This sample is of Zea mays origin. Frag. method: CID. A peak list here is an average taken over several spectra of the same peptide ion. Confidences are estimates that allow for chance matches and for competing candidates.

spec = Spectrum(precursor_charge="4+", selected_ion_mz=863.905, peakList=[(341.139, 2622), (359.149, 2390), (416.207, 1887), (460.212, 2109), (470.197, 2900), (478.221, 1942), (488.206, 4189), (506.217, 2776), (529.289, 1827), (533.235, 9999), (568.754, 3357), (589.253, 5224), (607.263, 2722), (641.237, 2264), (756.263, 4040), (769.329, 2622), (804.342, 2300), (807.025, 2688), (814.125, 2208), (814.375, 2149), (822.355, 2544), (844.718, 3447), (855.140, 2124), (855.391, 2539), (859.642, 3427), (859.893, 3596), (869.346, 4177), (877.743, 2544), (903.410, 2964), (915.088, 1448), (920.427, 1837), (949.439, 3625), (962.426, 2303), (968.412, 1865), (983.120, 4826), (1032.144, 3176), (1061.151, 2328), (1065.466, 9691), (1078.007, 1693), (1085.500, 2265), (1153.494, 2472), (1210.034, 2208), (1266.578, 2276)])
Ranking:
* EAASFTSQVIIMNHPGQIGN[Deamidated]GYAPVLDC[Carbamidomethyl]HTSH (good)
* EAASFTSQVIIMNHPGQ[Deamidated]IGNGYAPVLDC[Carbamidomethyl]HTSH (speculative)
Same sequence; the site is what is uncertain.
PTMs: deamidation on N20 and carbamidomethylation on C28
Chemical formula: C149H226N42O49S2
Cleavages seen: 16 of 31
Species: Zea mays
Order not shown by the fragments: E1-A3, M12-H14, P15-Y22, C28-H32
Assignments for the first candidate: 341.139 b4-H2O, 359.149 b4, 416.207 int(TSQV), 478.221 a5, 488.206 b5-H2O, 506.217 b5, 533.235 y9++, 568.754 y10++, 589.253 b6-H2O, 607.263 b6, 641.237 y5, 756.263 y6, 769.329 y21+++, 804.342 b8-H2O, 807.025 y22+++, 822.355 b8, 844.718 y23+++, 859.642 p-NH3++++, 859.893 p-NH3++++ isotope, 869.346 y7, 877.743 y24+++, 903.410 b9-H2O, 920.427 y25+++, 949.439 y26+++, 962.426 y18++, 968.412 y8, 983.120 y27+++, 1032.144 y28+++, 1061.151 y29+++, 1065.466 y9, 1153.494 y21++, 1210.034 y22++, 1266.578 y23++